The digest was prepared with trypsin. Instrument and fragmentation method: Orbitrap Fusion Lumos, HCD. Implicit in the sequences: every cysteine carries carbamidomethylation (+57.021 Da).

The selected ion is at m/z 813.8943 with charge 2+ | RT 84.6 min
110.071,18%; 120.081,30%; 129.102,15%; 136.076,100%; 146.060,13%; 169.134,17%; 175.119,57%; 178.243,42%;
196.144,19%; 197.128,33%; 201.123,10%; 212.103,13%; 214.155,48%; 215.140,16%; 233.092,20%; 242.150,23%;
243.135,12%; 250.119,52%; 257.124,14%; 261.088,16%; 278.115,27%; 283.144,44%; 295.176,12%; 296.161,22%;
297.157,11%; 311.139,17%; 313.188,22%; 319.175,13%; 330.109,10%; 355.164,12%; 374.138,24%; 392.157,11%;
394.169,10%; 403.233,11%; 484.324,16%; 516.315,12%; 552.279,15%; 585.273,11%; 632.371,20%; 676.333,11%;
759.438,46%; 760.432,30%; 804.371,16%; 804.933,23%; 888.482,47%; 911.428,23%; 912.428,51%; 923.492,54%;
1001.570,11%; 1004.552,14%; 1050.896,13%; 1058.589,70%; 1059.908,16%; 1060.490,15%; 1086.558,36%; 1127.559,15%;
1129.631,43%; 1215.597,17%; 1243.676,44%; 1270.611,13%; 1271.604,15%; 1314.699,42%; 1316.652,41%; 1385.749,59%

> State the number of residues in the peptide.
The peptide is 13 residues long.

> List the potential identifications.
YFTEYYQSLGLSR (0.99)

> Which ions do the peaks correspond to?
{"136.076": "Y immonium", "175.119": "y1", "923.492": "y8", "283.144": "a2", "1316.652": "y11", "1086.558": "y9", "760.432": "y7", "120.081": "F immonium", "632.371": "y6", "1215.597": "y10", "311.139": "b2"}
Apparently also in the isolation window: QIAANAGLEGSVIVER, charge 2, m/z 813.95; its peaks: b2 242.150, b3 313.188, y3 403.233, y4 516.315, y7 759.438, y8 888.482, y10 1058.589, y13 1314.699